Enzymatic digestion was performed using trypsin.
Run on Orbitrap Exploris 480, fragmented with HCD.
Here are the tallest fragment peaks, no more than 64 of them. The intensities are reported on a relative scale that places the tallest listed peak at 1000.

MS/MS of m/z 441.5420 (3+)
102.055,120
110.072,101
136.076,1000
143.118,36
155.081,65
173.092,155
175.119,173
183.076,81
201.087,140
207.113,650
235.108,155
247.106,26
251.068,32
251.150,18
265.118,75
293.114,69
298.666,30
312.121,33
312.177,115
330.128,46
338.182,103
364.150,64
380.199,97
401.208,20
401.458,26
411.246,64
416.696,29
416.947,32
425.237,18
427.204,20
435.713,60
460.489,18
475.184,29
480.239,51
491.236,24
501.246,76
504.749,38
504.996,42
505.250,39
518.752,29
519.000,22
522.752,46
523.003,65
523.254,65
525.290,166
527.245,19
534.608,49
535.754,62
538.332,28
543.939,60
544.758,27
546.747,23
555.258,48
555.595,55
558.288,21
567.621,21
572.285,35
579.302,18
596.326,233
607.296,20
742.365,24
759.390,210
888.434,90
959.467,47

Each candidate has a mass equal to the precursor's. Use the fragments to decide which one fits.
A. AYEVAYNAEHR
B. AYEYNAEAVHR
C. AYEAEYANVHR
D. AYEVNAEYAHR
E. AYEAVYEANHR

C, i.e. AYEAEYANVHR.

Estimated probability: 99%
Annotation:
102.06 immonium E
110.07 immonium H
136.08 immonium Y
173.09 EA-CO internal
175.12 y1
183.08 EA-H2O internal
201.09 EA internal
207.11 a2
235.11 b2
265.12 YE-CO internal
293.11 YE internal
298.67 y5++
312.12 EAE-H2O internal
312.18 y2
330.13 EAE internal
364.15 b3
380.20 y6++
411.25 y3
435.71 y7-H2O++
480.24 y8++
525.29 y4
535.75 y9-H2O++
544.76 y9++
579.30 y5-NH3
596.33 y5
742.37 y6-NH3
759.39 y6
888.43 y7
959.47 y8